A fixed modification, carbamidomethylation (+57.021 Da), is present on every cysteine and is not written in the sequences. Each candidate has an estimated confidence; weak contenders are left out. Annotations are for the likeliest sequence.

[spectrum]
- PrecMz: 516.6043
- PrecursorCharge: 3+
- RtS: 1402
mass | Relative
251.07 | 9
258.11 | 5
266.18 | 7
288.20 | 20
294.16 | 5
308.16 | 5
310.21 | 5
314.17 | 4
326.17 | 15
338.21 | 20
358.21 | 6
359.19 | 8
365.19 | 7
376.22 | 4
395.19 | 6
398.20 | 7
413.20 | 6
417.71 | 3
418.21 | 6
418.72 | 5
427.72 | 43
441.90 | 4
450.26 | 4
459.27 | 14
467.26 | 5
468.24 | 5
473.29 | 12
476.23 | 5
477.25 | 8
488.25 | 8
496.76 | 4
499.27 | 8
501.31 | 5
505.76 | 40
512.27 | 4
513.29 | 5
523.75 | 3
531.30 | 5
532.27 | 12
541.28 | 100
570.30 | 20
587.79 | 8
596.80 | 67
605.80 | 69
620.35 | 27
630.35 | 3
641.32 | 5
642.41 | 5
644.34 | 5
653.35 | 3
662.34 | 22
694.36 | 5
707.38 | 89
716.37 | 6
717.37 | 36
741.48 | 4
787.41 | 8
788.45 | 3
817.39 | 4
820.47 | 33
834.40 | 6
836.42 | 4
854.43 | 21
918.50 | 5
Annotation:
376.22: y(3) +QTK
570.30: y(5) +GH
717.37: y(6) +F
359.19: y(6)(2+)
854.43: y(7) +H
427.72: y(7)(2+)
477.25: y(8)(2+) +V
505.76: y(9)(2+) +G
541.28: y(10)(2+) +A
605.80: y(11)(2+) +E
662.34: y(12)(2+) +L
441.90: y(12)(3+)
338.21: b(3) +[Gln->pyro-Glu]-QLL
358.21: y(3)-H2O
836.42: y(7)-H2O
418.72: y(7)-H2O(2+)
496.76: y(9)-H2O(2+)
532.27: y(10)-H2O(2+)
596.80: y(11)-H2O(2+)
310.21: a(3)
258.11: EAG internal
294.16: GVH internal
365.19: AGVH internal
ID: [Gln->pyro-Glu]-QLLEAGVHFGHQTK (prob. 99%)
Elemental formula: C70H106N20O20
Calculated mass: 1546.7892 Da
Bond coverage: 9 of 13
Neutral mass: 1546.791 Da
Residues the ladder does not order: Q1-L2, G10-H11, Q12-K14
Likely also present: DPLSFNAIR/2 at m/z 516.78, with y(2) 288.20, b(3) 326.17, b(4) 413.20, y(4) 473.29, y(5) 620.35, y(6) 707.38, y(7) 820.47

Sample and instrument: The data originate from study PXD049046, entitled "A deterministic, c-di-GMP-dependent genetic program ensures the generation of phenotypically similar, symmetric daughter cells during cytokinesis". Sample origin: Myxococcus xanthus. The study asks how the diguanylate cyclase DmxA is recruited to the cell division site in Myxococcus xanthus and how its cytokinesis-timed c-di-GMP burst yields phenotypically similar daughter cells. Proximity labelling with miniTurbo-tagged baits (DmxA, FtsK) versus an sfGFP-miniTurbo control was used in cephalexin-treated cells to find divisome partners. Sample details: material: cells; treatment: biotin 100 µM and cephalexin 35 µg/ml; time: 4 h; medium: 1% CTT liquid medium; extract: streptavidin enrichment of biotinylated proteins, on-bead tryptic digest. The protease used was trypsin. Data were collected with HCD fragmentation on Orbitrap Exploris 480.